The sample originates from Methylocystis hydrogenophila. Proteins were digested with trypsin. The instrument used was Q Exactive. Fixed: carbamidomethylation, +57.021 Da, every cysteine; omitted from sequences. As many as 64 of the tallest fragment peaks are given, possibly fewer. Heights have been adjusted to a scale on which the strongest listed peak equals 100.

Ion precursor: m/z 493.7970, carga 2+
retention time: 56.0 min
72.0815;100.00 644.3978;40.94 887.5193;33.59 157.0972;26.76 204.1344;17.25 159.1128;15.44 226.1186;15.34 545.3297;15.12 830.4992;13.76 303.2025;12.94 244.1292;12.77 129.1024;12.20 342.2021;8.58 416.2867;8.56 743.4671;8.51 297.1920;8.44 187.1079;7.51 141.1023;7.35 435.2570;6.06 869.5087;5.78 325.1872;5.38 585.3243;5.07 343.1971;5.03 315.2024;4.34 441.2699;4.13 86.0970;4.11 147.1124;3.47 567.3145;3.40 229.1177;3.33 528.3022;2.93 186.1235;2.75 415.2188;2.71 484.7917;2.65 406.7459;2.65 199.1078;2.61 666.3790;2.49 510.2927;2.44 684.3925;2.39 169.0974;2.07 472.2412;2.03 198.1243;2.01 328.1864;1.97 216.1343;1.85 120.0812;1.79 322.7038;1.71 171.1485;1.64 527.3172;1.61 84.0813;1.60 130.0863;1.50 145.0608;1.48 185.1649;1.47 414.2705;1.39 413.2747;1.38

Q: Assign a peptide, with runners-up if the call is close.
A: VGSVVELVGK (99%)

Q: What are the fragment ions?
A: 72.0815 [immonium V], 644.3978 [y(6)], 887.5193 [y(9)], 157.0972 [b(2)], 204.1344 [y(2)], 226.1186 [b(3)-H2O], 545.3297 [y(5)], 830.4992 [y(8)], 303.2025 [y(3)], 244.1292 [b(3)], 129.1024 [a(2)], 342.2021 [VEL internal], 416.2867 [y(4)], 743.4671 [y(7)], 187.1079 [y(2)-NH3], 435.2570 [y(9)-H2O++], 869.5087 [y(9)-H2O], 325.1872 [b(4)-H2O], 343.1971 [b(4)], 315.2024 [a(4)], 441.2699 [VVEL internal], 86.0970 [immonium L/I], 147.1124 [y(1)], 229.1177 [VE internal], 528.3022 [y(5)-NH3], 186.1235 [y(2)-H2O], 415.2188 [SVVE internal], 484.7917 [parent-H2O++], 406.7459 [y(8)-H2O++], 666.3790 [b(7)-H2O], 684.3925 [b(7)], 328.1864 [VVE internal], 216.1343 [a(3)], 322.7038 [y(6)++], 527.3172 [y(5)-H2O], 84.0813 [immonium K-NH3], 130.0863 [y(1)-NH3], 145.0608 [GS internal]

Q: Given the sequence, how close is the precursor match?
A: The mass error is -1.4 ppm, as the calculated m/z is 493.7977.